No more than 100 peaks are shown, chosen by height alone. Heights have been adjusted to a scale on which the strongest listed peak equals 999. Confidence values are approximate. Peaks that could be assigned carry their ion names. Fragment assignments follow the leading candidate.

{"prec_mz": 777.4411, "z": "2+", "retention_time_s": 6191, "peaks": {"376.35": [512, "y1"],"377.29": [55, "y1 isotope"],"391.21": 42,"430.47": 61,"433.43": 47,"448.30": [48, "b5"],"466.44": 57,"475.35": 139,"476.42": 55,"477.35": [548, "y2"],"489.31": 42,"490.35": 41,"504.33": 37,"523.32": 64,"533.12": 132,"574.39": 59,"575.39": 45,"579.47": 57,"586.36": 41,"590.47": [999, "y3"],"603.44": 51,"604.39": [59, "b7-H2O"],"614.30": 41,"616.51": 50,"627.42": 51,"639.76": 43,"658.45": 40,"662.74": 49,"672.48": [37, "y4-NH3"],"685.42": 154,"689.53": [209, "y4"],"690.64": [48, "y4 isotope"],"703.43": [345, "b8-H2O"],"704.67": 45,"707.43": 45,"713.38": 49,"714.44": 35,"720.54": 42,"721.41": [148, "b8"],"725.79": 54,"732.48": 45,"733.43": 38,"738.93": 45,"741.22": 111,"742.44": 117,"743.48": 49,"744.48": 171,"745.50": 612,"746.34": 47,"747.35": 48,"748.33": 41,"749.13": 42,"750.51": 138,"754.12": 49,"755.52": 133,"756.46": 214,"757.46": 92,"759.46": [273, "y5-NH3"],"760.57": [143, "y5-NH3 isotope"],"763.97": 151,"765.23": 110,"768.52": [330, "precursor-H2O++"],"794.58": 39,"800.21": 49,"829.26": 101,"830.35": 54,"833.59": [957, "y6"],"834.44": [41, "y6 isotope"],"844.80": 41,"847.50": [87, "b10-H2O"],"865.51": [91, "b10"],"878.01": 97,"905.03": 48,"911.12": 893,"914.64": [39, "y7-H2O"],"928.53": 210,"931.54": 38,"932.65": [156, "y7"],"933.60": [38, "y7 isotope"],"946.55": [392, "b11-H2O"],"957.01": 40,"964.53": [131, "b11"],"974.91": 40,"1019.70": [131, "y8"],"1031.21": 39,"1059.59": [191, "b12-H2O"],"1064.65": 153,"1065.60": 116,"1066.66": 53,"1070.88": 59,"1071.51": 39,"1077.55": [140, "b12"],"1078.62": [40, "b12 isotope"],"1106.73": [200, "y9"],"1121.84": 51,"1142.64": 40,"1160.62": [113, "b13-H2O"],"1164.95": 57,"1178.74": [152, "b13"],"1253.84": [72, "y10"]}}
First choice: ASAAFSSVGSVITK[+229.1629]
Confidence: 0.99
Monoisotopic mass: 1552.8664 Da; Source protein: Tumor protein D52 (TPD52, P55327); Residues: 150-163; Measured neutral mass: 1552.868 Da

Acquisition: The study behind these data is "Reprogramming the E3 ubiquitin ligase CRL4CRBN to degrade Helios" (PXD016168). Derived from Homo sapiens. The sample: run type: fraction series; strain: Jurkat; material: cells; health: T-cell acute lymphoblastic leukemia cell line; time: 4 hours; tmt channels: vehicle (DMSO) x3, ALV1 1 µM, ALV2 1 µM; fraction: 19. Protease for the digest: trypsin. Run on Orbitrap Fusion Lumos, fragmented with CID. Low-resolution MS/MS; allow 0.5 m/z on fragment masses.